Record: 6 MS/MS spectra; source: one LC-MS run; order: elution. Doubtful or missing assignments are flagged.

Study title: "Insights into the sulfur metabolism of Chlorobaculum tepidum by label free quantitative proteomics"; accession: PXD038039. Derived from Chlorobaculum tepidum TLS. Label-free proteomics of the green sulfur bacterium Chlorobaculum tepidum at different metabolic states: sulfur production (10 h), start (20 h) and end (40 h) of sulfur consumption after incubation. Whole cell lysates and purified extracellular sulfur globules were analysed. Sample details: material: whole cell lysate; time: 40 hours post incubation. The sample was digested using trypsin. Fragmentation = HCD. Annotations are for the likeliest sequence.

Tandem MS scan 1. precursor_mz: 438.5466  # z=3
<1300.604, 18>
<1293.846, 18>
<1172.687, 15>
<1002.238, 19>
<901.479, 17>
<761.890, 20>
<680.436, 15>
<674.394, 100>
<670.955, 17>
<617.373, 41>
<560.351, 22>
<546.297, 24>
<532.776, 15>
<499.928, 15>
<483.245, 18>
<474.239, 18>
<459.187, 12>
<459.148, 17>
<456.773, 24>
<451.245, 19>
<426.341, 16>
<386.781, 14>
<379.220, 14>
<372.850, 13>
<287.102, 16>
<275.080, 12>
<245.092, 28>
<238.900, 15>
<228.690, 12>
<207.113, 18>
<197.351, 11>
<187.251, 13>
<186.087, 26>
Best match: no peptide assigned

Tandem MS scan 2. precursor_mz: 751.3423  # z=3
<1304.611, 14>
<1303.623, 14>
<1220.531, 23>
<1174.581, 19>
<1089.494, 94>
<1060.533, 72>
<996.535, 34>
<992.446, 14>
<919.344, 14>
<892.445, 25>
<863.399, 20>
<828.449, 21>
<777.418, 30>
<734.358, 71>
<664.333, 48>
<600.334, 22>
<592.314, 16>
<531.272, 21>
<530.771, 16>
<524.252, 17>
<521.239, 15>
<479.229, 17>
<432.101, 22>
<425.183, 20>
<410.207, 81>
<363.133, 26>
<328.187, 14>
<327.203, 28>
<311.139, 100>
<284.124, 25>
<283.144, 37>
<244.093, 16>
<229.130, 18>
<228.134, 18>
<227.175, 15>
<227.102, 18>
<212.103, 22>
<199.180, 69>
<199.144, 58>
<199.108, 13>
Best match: unidentified
Part of the spectrum fits: VVENPADIGEAM(ox)LK/2 at m/z 751.38, with b2 199.144, b3 328.187, y6 664.333, y7 777.418, y8 892.445, y10 1060.533, y11 1174.581, y12 1303.623

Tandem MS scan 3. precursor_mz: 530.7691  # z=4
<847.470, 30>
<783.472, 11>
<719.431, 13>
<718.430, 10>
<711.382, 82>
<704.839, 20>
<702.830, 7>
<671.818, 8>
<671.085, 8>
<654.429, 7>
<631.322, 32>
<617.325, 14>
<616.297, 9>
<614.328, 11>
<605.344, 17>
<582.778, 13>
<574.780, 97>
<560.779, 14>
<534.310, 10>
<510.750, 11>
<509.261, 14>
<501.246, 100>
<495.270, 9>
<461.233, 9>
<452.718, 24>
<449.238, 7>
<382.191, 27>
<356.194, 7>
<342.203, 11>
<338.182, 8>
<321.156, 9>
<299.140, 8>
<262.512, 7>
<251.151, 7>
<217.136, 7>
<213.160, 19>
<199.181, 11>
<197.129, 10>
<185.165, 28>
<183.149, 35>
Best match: unassigned

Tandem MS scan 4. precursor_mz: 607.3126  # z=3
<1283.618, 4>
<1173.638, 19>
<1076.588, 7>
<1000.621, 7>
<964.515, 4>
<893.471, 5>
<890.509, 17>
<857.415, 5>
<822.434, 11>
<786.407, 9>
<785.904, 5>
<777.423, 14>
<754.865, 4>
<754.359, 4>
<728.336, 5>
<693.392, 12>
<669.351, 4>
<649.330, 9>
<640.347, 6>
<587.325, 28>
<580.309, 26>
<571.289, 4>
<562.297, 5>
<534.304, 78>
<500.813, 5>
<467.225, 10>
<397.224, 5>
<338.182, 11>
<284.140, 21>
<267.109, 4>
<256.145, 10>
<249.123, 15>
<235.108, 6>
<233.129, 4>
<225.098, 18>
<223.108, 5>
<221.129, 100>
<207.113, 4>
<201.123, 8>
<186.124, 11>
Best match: no peptide assigned
Part of the spectrum fits: TFFSYPWIKDPYVR/3 at m/z 606.98, with b2 249.123, y4 534.304, y5 649.330, y6 777.423, y7 890.509, y8 1076.588, y9 1173.638

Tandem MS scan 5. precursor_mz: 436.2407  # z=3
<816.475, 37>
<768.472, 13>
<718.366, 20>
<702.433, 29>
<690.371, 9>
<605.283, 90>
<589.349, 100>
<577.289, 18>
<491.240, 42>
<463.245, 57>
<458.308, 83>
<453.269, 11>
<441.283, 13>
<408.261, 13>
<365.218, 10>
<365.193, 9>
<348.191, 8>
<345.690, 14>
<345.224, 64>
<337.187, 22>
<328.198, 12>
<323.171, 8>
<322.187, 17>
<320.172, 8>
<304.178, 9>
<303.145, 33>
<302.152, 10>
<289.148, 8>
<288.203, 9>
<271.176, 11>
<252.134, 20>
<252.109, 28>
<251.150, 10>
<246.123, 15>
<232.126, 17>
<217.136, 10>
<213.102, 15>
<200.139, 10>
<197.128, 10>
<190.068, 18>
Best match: unassigned

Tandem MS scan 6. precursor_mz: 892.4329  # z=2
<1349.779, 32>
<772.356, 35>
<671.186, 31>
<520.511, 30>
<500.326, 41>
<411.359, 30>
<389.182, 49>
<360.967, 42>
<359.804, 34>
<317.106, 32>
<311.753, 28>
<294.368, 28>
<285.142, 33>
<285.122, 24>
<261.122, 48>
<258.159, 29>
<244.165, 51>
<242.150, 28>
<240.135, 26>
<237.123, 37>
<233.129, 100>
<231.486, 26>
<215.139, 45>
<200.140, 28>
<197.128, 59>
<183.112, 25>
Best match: none found